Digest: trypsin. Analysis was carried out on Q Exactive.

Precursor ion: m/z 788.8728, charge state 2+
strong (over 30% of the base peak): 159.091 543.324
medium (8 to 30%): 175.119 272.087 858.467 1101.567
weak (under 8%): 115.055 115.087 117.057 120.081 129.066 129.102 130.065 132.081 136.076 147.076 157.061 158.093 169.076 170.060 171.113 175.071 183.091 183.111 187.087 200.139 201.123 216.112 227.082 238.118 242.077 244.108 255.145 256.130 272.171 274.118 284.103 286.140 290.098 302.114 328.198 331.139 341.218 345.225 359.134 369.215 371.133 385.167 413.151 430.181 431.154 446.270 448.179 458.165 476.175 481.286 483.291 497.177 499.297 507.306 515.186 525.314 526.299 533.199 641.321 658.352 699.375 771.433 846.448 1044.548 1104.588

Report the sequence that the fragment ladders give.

Precursor record: m/z 788.8728 | charge 2+ | neutral mass 1575.731 Da.

y series, C-terminal residue first, counted from water plus a proton (19.018):
y1 175.119: +156.101 = R
y3 345.225: +170.106 = possibly A + V, or G + L/I
y4 446.270: +101.045 = T
y5 543.324: +97.054 = P
y6 658.352: +115.028 = D
y7 771.433: +113.081 = L/I
y8 858.467: +87.034 = S
y9 1044.548: +186.081 = W
y10 1101.567: +57.019 = G
Step from the last y ion to MH+: 475.17 = a gap that this step does not resolve

The b series is read from the N-terminus and starts from a proton (1.007):
b2 175.071: +174.064 = possibly A + C, or S + S
b3 290.098: +115.027 = D
b4 476.175: +186.077 = W
b5 533.199: +57.024 = G

That gives {174.064}DWGWSLDPT{170.106}R; these steps do not settle the rest. Leu and Ile weigh the same, so both are written L.

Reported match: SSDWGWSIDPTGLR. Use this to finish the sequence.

SS accounts for the 174.064 gap (calc. 174.064).
GL accounts for the 170.106 gap (calc. 170.106).
The whole peptide comes to 1575.732 Da, against 1575.731 measured.

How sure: very high, 99%
Explained peaks:
| m/z | ion |
|---|---|
| 147.08 | a(2) |
| 157.06 | b(2)-H2O |
| 158.09 | y(1)-NH3 |
| 159.09 | W immonium |
| 171.11 | int. GL |
| 175.07 | b(2) |
| 175.12 | y(1) |
| 183.11 | int. SI-H2O |
| 201.12 | int. SI |
| 216.11 | int. WG-CO |
| 238.12 | int. PTG-H2O |
| 244.11 | int. WG |
| 256.13 | int. PTG |
| 272.09 | b(3)-H2O |
| 274.12 | int. WS |
| 290.10 | b(3) |
| 302.11 | int. DW |
| 328.20 | y(3)-NH3 |
| 331.14 | int. GWS |
| 345.23 | y(3) |
| 359.13 | int. DWG |
| 369.22 | int. PTGL |
| 446.27 | y(4) |
| 448.18 | a(4) |
| 458.17 | b(4)-H2O |
| 476.18 | b(4) |
| 515.19 | b(5)-H2O |
| 525.31 | y(5)-H2O |
| 526.30 | y(5)-NH3 |
| 533.20 | b(5) |
| 543.32 | y(5) |
| 641.32 | y(6)-NH3 |
| 658.35 | y(6) |
| 771.43 | y(7) |
| 858.47 | y(8) |
| 1044.55 | y(9) |
| 1101.57 | y(10) |